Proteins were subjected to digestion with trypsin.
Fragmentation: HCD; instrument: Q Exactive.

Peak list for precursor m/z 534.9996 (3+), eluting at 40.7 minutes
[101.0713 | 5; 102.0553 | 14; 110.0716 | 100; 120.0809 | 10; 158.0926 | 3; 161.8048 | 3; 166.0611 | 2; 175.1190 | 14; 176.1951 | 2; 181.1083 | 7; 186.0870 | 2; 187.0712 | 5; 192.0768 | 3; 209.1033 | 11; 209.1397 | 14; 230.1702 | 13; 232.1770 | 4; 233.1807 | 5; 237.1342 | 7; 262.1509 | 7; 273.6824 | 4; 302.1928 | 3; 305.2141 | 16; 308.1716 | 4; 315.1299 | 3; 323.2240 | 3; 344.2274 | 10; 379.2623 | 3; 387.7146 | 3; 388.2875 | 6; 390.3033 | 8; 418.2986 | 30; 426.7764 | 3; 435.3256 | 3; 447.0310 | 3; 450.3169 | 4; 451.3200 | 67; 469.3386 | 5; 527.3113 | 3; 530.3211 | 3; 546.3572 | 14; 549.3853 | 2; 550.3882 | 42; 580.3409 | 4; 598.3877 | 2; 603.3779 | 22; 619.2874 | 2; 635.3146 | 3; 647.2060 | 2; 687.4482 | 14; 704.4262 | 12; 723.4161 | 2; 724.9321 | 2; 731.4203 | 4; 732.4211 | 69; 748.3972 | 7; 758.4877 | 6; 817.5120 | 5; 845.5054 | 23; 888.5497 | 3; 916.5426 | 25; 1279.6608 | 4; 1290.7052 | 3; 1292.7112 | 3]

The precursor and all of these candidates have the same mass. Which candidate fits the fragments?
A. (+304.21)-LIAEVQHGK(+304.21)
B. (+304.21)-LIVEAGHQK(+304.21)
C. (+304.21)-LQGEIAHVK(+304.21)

C, peptide (+304.21)-LQGEIAHVK(+304.21).

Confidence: 99%
Peak identities:
101.0713 → immonium Q
102.0553 → immonium E
110.0716 → immonium H
158.0926 → internal QG-CO
181.1083 → internal AH-CO
186.0870 → internal QG
187.0712 → internal GE
209.1033 → internal AH
209.1397 → internal HV-CO
237.1342 → internal HV
305.2141 → cleaved tag
308.1716 → internal AHV
315.1299 → internal QGE
344.2274 → y3++
390.3033 → a1+
418.2986 → b1+
451.3200 → y1+
546.3572 → b2+
550.3882 → y2+
603.3779 → b3+
687.4482 → y3+
704.4262 → a4+
732.4211 → b4+
758.4877 → y4+
817.5120 → a5+
845.5054 → b5+
888.5497 → a6+
916.5426 → b6+